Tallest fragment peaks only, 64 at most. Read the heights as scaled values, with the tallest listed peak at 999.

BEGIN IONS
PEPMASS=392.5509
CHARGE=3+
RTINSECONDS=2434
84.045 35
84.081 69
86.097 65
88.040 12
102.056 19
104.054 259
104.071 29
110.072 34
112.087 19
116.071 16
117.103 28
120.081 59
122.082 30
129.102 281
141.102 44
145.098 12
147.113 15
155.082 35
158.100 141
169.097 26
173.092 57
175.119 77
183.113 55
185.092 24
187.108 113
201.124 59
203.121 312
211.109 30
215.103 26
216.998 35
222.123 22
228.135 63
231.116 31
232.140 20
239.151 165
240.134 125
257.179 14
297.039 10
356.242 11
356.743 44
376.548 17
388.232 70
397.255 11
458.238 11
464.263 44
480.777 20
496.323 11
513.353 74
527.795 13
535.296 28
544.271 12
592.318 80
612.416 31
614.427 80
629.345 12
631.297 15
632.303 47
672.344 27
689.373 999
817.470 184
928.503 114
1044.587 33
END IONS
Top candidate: MVQKPGFGVGR
P(correct): 0.99
Close rivals: nothing close
PTMs: none
Chemical formula: C52H86N16O13S
Monoisotopic mass: 1174.6281 Da
Mass error: +2.4 ppm
Explained intensity: 57%
Protein's organism: Homo sapiens
Precursor neutral mass: 1174.631 Da
Labelled peaks: 175.12 y1 | 232.14 y2 | 388.23 y4 | 535.30 y5 | 592.32 y6 | 689.37 y7 | 817.47 y8 | 1044.59 y10 | 231.12 b2 | 672.34 y7-17 | 928.50 y9-17 | 203.12 a2 | 155.08 internal PG | 228.14 internal VQ | 458.24 internal PGFGV | 84.05 Imm-Q-17 | 84.08 Imm-K-17 | 104.05 Imm-M | 112.09 Imm-R-17 | 120.08 Imm-F

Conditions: The biological material was derived from Homo sapiens. Experimental condition: extract: MHC class I immunoprecipitated peptides. The peptides under study were measured in the absence of a protease digestion step. Data were collected on orbitrap.